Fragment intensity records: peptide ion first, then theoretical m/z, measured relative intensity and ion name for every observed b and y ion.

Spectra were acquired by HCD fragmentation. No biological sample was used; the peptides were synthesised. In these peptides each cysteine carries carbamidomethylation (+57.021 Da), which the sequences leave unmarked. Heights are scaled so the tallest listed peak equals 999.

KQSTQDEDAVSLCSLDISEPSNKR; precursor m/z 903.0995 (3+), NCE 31
601.342 [999] (y5)
817.416 [979] (y7)
1045.527 [699] (y9)
930.500 [480] (y8)
1102.501 [370] (b10)
1003.433 [360] (b9)
1245.643 [340] (y11)
1405.674 [250] (y12)
730.384 [240] (y6)
1158.611 [210] (y10)
1189.533 [190] (b11)
932.396 [180] (b8)
175.119 [170] (y1)
1302.617 [170] (b12)
595.270 [150] (b11^2)
502.220 [130] (b9^2)
1605.790 [120] (y14)
465.754 [110] (y8^2)
688.326 [100] (b6)
301.174 [90] (y5^2)
703.341 [90] (y12^2)
803.399 [80] (y14^2)
623.325 [70] (y11^2)
257.161 [60] (b2)
409.212 [60] (y7^2)
466.701 [60] (b8^2)
523.267 [60] (y9^2)
573.299 [60] (b5)
759.883 [60] (y13^2)
1226.069 [60] (y22^2)
1518.758 [60] (y13)
551.754 [50] (b10^2)
579.809 [50] (y10^2)
303.214 [40] (y2)
344.193 [40] (b3)
445.241 [40] (b4)
504.289 [40] (y4)
888.451 [40] (y16^2)
1010.486 [40] (y18^2)
417.257 [30] (y3)
651.812 [30] (b12^2)
1068.000 [30] (y19^2)
1462.648 [30] (b13)
1777.791 [30] (b16)
731.828 [20] (b13^2)
852.933 [20] (y15^2)
945.965 [20] (y17^2)
1132.029 [20] (y20^2)
1549.680 [20] (b14)
1704.859 [20] (y15)
365.696 [10] (y6^2)
1290.098 [10] (y23^2)

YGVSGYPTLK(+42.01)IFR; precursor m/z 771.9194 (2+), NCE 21
916.561 [999] (y7)
627.277 [340] (b6)
1223.678 [210] (y10)
1136.646 [140] (y9)
1079.625 [90] (y8)
612.343 [80] (y10^2)
407.193 [70] (b4)
320.160 [60] (b3)
458.784 [60] (y7^2)
464.214 [60] (b5)
661.877 [60] (y11^2)
221.092 [50] (b2)
322.187 [50] (y2)
435.271 [50] (y3)
605.377 [50] (y4)
938.462 [30] (b9)
1108.567 [30] (b10)
1221.651 [30] (b11)
175.119 [20] (y1)
540.316 [20] (y8^2)
690.388 [20] (y12^2)
819.509 [20] (y6)
718.461 [10] (y5)
1368.720 [10] (b12)

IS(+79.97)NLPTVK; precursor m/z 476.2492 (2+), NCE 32
444.282 [999] (y4)
147.113 [350] (y1)
246.181 [140] (y2)
838.407 [130] (y7)
557.366 [120] (y5)
671.409 [100] (y6)
347.229 [80] (y3)
281.090 [30] (b2)
395.133 [20] (b3)

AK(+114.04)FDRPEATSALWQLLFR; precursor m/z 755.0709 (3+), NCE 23
701.360 [999] (b12^2)
862.493 [919] (y6)
644.818 [709] (b11^2)
971.513 [689] (b16^2)
975.515 [599] (y16^2)
794.399 [470] (b13^2)
676.414 [460] (y5)
322.187 [440] (y2)
858.429 [330] (b14^2)
914.971 [300] (b15^2)
548.355 [270] (y4)
609.299 [210] (b10^2)
435.271 [170] (y3)
565.783 [170] (b9^2)
431.750 [160] (y6^2)
1045.047 [160] (b17^2)
1401.712 [150] (b12)
515.259 [130] (b8^2)
488.292 [110] (y7^2)
1046.615 [110] (y8)
175.119 [90] (y1)
844.468 [70] (y14^2)
1130.559 [70] (b9)
1288.628 [70] (b11)
901.981 [60] (y15^2)

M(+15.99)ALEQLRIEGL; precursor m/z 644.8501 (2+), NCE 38
957.536 [999] (y8)
219.080 [779] (b2)
1070.620 [609] (y9)
828.494 [509] (y7)
332.164 [500] (b3)
587.351 [300] (y5)
700.435 [300] (y6)
132.102 [200] (y1)
189.123 [200] (y2)
1141.658 [170] (y10)
858.450 [60] (b7)
461.206 [50] (b4)
429.729 [40] (b7^2)
318.166 [10] (y3)

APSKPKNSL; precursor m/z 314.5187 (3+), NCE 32
558.325 [999] (y5)
132.102 [250] (y1)
461.272 [200] (y4)
219.134 [160] (y2)
773.452 [160] (y7)
686.420 [130] (y6)
333.177 [100] (y3)
169.097 [60] (b2)
435.756 [60] (y8^2)
343.713 [20] (y6^2)
279.666 [10] (y5^2)

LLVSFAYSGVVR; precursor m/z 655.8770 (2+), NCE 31
985.510 [999] (y9)
227.175 [799] (b2)
1084.579 [629] (y10)
751.410 [519] (y7)
680.373 [390] (y6)
898.478 [390] (y8)
517.309 [170] (y5)
175.119 [90] (y1)
430.277 [80] (y4)
326.244 [70] (b3)
1197.663 [50] (y11)
413.276 [30] (b4)
274.187 [20] (y2)
449.743 [20] (y8^2)